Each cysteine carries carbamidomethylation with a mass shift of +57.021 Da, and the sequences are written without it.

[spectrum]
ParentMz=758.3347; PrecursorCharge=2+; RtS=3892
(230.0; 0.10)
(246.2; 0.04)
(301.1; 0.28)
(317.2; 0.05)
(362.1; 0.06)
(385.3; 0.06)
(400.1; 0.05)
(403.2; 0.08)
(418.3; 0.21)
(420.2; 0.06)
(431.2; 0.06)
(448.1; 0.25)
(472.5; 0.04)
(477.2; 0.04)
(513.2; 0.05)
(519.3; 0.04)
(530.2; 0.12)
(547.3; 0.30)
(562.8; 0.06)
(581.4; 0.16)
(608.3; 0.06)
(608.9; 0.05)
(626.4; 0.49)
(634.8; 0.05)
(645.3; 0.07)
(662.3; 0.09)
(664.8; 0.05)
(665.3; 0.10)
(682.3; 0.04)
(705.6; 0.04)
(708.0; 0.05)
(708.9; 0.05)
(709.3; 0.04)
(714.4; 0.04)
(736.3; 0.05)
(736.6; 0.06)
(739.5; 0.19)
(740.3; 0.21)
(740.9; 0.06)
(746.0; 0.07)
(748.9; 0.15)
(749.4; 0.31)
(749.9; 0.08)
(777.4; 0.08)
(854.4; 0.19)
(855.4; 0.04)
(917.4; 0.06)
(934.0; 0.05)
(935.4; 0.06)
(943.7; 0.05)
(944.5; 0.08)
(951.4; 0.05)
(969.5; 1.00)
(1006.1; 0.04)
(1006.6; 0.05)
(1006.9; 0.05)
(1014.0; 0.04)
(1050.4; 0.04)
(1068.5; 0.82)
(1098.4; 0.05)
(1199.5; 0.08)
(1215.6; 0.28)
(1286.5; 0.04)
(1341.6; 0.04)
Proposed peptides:
1) DNAFVDDGTYTAAR | 99%
Calculated mass: 1514.6638 Da | Mass error: -5.9 ppm | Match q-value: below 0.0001 | Protein match: Phosphomannomutase (AB1Y20_013699, A0AB34IIJ7) | Species: Prymnesium parvum
Interpreted peaks: y9 = 969.5, y10 = 1068.5, precursor-H2O++ = 749.4, b5 = 547.3, y11 = 1215.6, b3 = 301.1, b4 = 448.1, y4 = 418.3, y8 = 854.4, y7 = 739.5, y5 = 581.4, b5-NH3 = 530.2, b2 = 230.0, y6-NH3 = 665.3, b6 = 662.3, b7 = 777.4, b11 = 1199.5, b6-NH3 = 645.3, b4-NH3 = 431.2, b9 = 935.4, b9-H2O = 917.4, a4 = 420.2, y11++ = 608.3, b10 = 1098.4, y9-H2O = 951.4, y3 = 317.2, y6 = 682.3, b13 = 1341.6, a5 = 519.3, y2 = 246.2, y10-H2O = 1050.4, y8 iso1 = 855.4

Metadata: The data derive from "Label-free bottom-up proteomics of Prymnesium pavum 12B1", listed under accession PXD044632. Sample origin: Prymnesium parvum. Recorded for this sample: strain: 12B1; material: lyophilized cell pellet; extract: tryptic peptides (urea/SDS lysate). Protein digestion was performed with trypsin. MS2 spectra: CID, acquired on Orbitrap Fusion. Fragment tolerance: 0.5 m/z.